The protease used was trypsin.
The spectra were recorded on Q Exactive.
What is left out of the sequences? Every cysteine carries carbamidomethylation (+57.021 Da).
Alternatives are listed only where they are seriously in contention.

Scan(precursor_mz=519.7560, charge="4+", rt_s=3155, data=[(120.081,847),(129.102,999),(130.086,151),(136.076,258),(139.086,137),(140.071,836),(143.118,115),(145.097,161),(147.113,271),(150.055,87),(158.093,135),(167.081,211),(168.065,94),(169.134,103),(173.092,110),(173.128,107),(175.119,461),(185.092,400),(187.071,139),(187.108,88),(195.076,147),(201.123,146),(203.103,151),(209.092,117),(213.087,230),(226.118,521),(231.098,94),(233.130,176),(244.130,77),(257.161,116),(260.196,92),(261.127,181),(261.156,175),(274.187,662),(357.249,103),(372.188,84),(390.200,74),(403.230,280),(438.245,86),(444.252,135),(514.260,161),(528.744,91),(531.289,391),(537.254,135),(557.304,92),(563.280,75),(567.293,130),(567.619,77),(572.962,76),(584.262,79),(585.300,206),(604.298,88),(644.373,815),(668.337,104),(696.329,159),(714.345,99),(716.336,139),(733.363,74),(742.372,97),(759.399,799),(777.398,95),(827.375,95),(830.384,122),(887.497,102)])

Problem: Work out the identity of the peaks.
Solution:
mz,ion
175.119,y1 +R
274.187,y2 +V
403.230,y3 +E
531.289,y4 +Q
644.373,y5 +L
759.399,y6 +D
887.497,y7 +K
444.252,y7^2
572.962,y14^3
231.098,b2 +ET
158.093,y1-17
257.161,y2-17
514.260,y4-17
742.372,y6-17
213.087,b2-18
668.337,b6-18
203.103,a2

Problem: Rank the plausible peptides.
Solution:
* ETEGLREEMNKDLQEVR [confident]

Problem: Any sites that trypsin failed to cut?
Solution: 2, located after R6 and K11.

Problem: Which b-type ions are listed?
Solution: b2.

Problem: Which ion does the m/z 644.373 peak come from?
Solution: The signal at m/z 644.373 corresponds to y5, namely the last 5 residues (LQEVR), charge 1+.

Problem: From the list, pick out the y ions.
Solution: y1, y2, y3, y4, y5, y6, y7 and y14.